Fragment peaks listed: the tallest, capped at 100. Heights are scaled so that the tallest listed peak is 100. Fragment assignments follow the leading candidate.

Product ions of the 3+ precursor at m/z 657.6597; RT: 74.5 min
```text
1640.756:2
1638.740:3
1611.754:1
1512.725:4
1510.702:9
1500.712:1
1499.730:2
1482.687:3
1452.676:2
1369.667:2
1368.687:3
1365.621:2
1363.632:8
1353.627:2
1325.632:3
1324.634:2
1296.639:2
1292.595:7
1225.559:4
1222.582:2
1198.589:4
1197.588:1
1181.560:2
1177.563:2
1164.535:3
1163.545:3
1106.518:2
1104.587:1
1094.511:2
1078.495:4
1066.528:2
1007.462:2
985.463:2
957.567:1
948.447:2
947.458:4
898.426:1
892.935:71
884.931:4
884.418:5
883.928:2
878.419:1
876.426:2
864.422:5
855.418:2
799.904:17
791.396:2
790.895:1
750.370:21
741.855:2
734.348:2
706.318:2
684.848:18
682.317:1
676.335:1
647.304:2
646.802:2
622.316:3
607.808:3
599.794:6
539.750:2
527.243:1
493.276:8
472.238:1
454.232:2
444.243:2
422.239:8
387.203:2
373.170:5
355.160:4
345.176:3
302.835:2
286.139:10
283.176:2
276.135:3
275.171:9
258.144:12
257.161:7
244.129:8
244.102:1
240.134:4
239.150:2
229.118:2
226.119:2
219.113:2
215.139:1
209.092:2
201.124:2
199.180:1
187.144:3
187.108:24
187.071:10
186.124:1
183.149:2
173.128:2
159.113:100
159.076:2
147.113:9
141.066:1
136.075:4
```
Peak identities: 159.113 -> a2+; 892.935 -> y16++; 187.108 -> b2+; 750.370 -> y13++; 684.848 -> y12++; 799.904 -> y14++; 258.144 -> y2-NH3+; 286.139 -> int VGE; 187.071 -> int GE; 275.171 -> y2+; 147.113 -> y1+; 244.129 -> b3+; 493.276 -> y4+; 422.239 -> y3+; 257.161 -> y2-H2O+; 599.794 -> y10++; 373.170 -> b4+; 884.418 -> y16-NH3++; 864.422 -> y15++; 355.160 -> b4-H2O+; 1198.589 -> y10+; 622.316 -> y5+; 276.135 -> int FQ; 345.176 -> a4+; 1368.687 -> y12+; 226.119 -> b3-H2O+; 159.076 -> int GE-CO; 229.118 -> int EV; 883.928 -> y16-H2O++; 1181.560 -> y10-NH3+; 985.463 -> y8+; 855.418 -> y15-H2O++; 741.855 -> y13-NH3++; 1499.730 -> y13+; 201.124 -> int EV-CO; 454.232 -> b5-H2O+; 791.396 -> y14-NH3++; 444.243 -> a5+; 219.113 -> int AF; 472.238 -> b5+; 676.335 -> y12-NH3++; 898.426 -> y7+; 790.895 -> y14-H2O++
Proposed sequence: SVGEVMGIGRSFEEAFQK [almost certain]
Calculated mass: 1969.9568 Da; Matched intensity: 74%; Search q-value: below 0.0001; Organism: Mus musculus; Residues the ladder does not order: S1-V2, G7-I8, G9-R10, F12-E13

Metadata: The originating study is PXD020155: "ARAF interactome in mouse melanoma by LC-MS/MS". Material from Mus musculus was analysed. The sample: strain: NRAS-mutated mouse melanoma cells; material: cultured melanoma cells; medium: HAM F-12 with 10% fetal bovine serum; extract: anti-ARAF immunoprecipitation, on-bead tryptic digest. The proteins had been digested by trypsin. Fragmentation: HCD; instrument: Q Exactive HF-X.